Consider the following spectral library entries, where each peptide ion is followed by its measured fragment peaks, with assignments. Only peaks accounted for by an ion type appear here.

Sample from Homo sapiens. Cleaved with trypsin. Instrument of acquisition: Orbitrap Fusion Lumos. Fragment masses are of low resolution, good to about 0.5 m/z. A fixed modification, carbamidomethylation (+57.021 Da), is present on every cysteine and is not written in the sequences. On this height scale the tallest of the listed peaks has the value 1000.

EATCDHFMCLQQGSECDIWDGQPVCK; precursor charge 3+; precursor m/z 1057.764
147.1 / 76 <y1+>
159.1 / 96 <imm(W)>
204.0 / 312 <y3++>
274.1 / 161 <a3+>
307.2 / 442 <y2+>
389.2 / 117 <y3-NH3+>
402.2 / 78 <y7++>
406.2 / 82 <y3+>
503.3 / 1000 <y4+>
504.3 / 349 <y4+ M+1>
576.7 / 81 <b9++>
631.3 / 94 <y5+>
688.4 / 306 <y6+>
761.5 / 92 <b12++>
803.3 / 275 <y7+>
804.3 / 147 <y7+ M+1>
843.3 / 101 <b7-H2O+>
888.9 / 85 <b15-H2O++>
954.1 / 77 <y16++>
974.3 / 125 <b8-H2O+>
975.4 / 77 <b8-H2O+ M+1>
989.4 / 357 <y8+>
992.4 / 251 <b8+>
993.3 / 151 <b8+ M+1>
1035.4 / 88 <b17++>
1052.0 / 94 <precursor-H2O+++>
1102.4 / 84 <y9+>
1124.4 / 116 <a9+>
1152.3 / 193 <b9+>
1217.5 / 78 <y10+>
1247.4 / 77 <b10-H2O+>
1265.5 / 126 <b10+>
1393.6 / 134 <b11+>
1394.5 / 119 <b11+ M+1>
Match probability: 0.98

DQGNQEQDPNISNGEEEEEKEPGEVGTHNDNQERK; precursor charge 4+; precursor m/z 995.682
244.0 / 87 <b2+>
432.1 / 31 <y3+>
543.2 / 62 <b5+>
674.4 / 37 <y5+>
791.1 / 159 <y14++>
914.6 / 264 <y24+++>
1022.9 / 1000 <y27+++>
1061.2 / 293 <y28+++>
1198.5 / 31 <y10+>
1270.6 / 54 <y22++>
Match probability: 0.99

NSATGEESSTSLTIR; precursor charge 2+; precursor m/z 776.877
174.1 / 106 <a2+>
175.2 / 139 <y1+>
184.0 / 80 <b2-H2O+>
202.1 / 489 <b2+>
245.1 / 82 <a3+>
255.1 / 132 <b3-H2O+>
273.1 / 303 <b3+>
288.2 / 115 <y2+>
356.2 / 68 <b4-H2O+>
357.1 / 82 <b4-NH3+>
374.2 / 207 <b4+>
389.2 / 166 <y3+>
413.1 / 70 <b5-H2O+>
502.3 / 75 <y4+>
560.3 / 66 <b6+>
589.3 / 168 <y5+>
640.9 / 64 <y12++>
671.2 / 86 <b7-H2O+>
690.4 / 153 <y6+>
691.4 / 85 <y6+ M+1>
864.5 / 681 <y8+>
865.5 / 290 <y8+ M+1>
975.5 / 64 <y9-H2O+>
993.5 / 571 <y9+>
994.5 / 275 <y9+ M+1>
1104.6 / 68 <y10-H2O+>
1122.6 / 270 <y10+>
1123.6 / 122 <y10+ M+1>
1161.5 / 95 <y11-H2O+>
1179.6 / 1000 <y11+>
1180.6 / 444 <y11+ M+1>
1280.7 / 691 <y12+>
1281.7 / 361 <y12+ M+1>
1351.7 / 107 <y13+>
1352.8 / 97 <y13+ M+1>
Match probability: 0.99